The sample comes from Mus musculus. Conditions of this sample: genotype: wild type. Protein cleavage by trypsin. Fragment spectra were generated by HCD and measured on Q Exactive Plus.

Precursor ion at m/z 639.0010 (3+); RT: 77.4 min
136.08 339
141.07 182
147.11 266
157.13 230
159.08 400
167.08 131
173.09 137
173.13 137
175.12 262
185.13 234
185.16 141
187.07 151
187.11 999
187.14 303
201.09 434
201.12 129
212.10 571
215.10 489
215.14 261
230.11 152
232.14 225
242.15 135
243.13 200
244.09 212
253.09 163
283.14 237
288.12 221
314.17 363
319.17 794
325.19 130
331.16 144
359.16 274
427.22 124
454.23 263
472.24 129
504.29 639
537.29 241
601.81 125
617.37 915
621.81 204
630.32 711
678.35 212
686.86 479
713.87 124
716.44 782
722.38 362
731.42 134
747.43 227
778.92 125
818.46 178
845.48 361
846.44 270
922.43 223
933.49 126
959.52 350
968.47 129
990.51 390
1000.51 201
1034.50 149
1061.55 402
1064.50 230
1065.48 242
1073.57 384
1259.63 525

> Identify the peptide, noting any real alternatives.
* ASAELALGENNEVLK[+57.0215]SGR (confidence 90%)

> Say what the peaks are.
141.07 is b2-H2O | 157.13 is int(LA-CO) | 159.08 is b2 | 173.09 is int(AE-CO) | 175.12 is y1 | 185.13 is int(LA) | 187.07 is int(GE) | 201.09 is int(AE) | 212.10 is b3-H2O | 215.14 is int(EL-CO) | 230.11 is b3 | 232.14 is y2 | 242.15 is int(ALG) | 243.13 is int(EL) | 244.09 is int(EN) | 288.12 is int(SAE) | 314.17 is int(AEL) | 319.17 is y3 | 331.16 is a4 | 359.16 is b4 | 454.23 is b5-H2O | 472.24 is b5 | 504.29 is y4 | 537.29 is y9++ | 601.81 is y10++ | 617.37 is y5 | 621.81 is y11-NH3++ | 630.32 is y11++ | 678.35 is y12-NH3++ | 686.86 is y12++ | 713.87 is y13-NH3++ | 716.44 is y6 | 722.38 is y13++ | 778.92 is y14++ | 845.48 is y7 | 959.52 is y8 | 1073.57 is y9 | 1259.63 is y11

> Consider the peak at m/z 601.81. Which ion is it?
The peak at m/z 601.81 belongs to y10++, i.e. the last 10 residues (ENNEVLKSGR), charge 2+.

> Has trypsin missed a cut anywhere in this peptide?
Zero missed sites.